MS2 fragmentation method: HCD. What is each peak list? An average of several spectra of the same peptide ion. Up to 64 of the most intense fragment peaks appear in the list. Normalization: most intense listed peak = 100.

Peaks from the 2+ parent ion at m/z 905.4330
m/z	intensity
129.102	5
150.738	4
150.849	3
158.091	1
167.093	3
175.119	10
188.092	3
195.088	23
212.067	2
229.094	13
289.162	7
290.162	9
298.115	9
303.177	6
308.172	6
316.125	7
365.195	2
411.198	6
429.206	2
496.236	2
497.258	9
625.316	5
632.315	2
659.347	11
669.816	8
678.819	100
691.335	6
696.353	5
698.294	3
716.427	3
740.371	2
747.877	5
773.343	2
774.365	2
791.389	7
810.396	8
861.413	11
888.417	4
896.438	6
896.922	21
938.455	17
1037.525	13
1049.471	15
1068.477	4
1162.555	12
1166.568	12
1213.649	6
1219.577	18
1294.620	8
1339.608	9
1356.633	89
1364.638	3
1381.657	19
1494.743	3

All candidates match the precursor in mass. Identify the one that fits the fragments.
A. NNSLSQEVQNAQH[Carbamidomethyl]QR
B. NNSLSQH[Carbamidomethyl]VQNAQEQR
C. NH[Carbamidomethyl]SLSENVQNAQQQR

A, sequence NNSLSQEVQNAQH[Carbamidomethyl]QR. The matched b and y ions number 19 for A, 12 for B and 3 for C.

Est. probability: 99%
Fragment matches: y1-NH3 158.09; y1 175.12; b2-NH3 212.07; b2 229.09; b3-H2O 298.12; y2 303.18; b3 316.13; b4-H2O 411.20; b4 429.21; y3 497.26; y4 625.32; y11++ 691.34; y5 696.35; y12++ 747.88; b7 773.34; y13++ 791.39; y6 810.40; precursor-NH3++ 896.92; y7 938.46; y8 1037.53; y9 1166.57; y10 1294.62; y11-NH3 1364.64; y11 1381.66; y12 1494.74